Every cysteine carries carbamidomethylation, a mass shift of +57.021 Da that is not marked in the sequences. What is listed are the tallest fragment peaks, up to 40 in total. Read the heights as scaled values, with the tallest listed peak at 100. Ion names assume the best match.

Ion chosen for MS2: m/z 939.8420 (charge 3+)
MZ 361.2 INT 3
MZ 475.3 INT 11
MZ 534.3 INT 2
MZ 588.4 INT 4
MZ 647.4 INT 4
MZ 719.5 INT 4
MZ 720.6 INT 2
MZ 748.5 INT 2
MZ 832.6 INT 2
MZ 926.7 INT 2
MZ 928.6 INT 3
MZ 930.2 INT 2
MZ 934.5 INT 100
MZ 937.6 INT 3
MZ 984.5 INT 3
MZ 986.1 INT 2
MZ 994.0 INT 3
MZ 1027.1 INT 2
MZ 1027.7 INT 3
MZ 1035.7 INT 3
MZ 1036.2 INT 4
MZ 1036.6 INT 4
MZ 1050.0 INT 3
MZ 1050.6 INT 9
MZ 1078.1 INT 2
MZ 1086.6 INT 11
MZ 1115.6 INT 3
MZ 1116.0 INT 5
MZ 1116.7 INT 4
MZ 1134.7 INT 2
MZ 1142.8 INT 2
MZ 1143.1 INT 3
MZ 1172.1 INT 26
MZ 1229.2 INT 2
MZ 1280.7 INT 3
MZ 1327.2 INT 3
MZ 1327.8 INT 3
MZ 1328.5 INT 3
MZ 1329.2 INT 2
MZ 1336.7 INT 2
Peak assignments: y3 (361.2); y4 (475.3); b5 (534.3); y5 (588.4); b6 (647.4); y6 (719.5); y6+i (720.6); b7 (748.5); y7 (832.6); y18^2 (937.6); b20-H2O^2 (984.5); y20^2 (1035.7); b21^2 (1050.0); b22^2 (1115.6); b23^2 (1172.1); b26-H2O^2 (1327.2)
Possible peptides:
1) EIAGYITPVPGGVGPMTITMLMLNTLK | highly likely, 90%
PTMs: none; Elemental formula: C127H213N29O36S3; Monoisotopic mass: 2816.4890 Da; Mass error: +5.4 ppm; Cleavages seen: 9 of 26; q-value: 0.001

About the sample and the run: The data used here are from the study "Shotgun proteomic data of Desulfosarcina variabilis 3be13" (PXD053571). Organism(s): Desulfosarcina variabilis str. Montpellier. Sample conditions: strain: 3be13; material: cell pellet. The proteins underwent trypsin digestion. Acquisition was done on Bruker Daltonics amaZon series. Fragment tolerance: 0.5 m/z.